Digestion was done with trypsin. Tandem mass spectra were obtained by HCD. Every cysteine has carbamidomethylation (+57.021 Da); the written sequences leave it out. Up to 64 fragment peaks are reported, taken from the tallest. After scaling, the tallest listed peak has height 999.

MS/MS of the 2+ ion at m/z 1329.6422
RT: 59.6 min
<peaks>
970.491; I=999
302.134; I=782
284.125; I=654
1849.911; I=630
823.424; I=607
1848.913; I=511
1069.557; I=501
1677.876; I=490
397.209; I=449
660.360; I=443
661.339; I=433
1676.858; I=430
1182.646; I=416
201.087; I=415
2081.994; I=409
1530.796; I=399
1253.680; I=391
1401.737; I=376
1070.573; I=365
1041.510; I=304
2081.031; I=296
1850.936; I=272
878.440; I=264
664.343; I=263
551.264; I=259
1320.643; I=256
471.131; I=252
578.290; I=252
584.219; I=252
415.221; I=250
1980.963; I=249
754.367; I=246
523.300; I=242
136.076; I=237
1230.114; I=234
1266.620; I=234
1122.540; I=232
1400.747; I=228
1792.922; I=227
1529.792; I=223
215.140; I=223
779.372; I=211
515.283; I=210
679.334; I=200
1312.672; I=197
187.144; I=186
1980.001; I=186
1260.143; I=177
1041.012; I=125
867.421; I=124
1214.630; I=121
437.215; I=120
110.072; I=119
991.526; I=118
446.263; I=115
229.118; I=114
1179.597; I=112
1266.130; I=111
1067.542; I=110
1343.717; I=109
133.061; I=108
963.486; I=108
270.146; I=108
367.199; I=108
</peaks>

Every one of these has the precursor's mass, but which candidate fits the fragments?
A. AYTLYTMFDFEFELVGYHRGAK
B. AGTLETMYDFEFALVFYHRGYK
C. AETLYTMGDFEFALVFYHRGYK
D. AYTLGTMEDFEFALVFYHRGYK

C (AETLYTMGDFEFALVFYHRGYK). Matches (b and y ions) = 0 for A, 11 for B, 20 for C and 11 for D.

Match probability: 0.99
Peak identities: 110.07 [imm. H], 136.08 [imm. Y], 187.14 [internal TL-CO], 201.09 [b2], 215.14 [internal TL], 284.13 [b3-H2O], 302.13 [b3], 367.20 [y3], 397.21 [b4-H2O], 415.22 [b4], 523.30 [y4], 578.29 [b5], 660.36 [y5], 679.33 [b6], 823.42 [y6], 970.49 [y7], 1041.01 [y17²⁺], 1041.51 [y17²⁺ iso1], 1069.56 [y8], 1122.54 [y18²⁺], 1182.65 [y9], 1253.68 [y10], 1320.64 [p-H2O²⁺], 1400.75 [y11], 1529.79 [y12], 1530.80 [y12 iso1], 1676.86 [y13], 1677.88 [y13 iso1], 1848.91 [y15], 1849.91 [y15 iso1], 2081.03 [y17]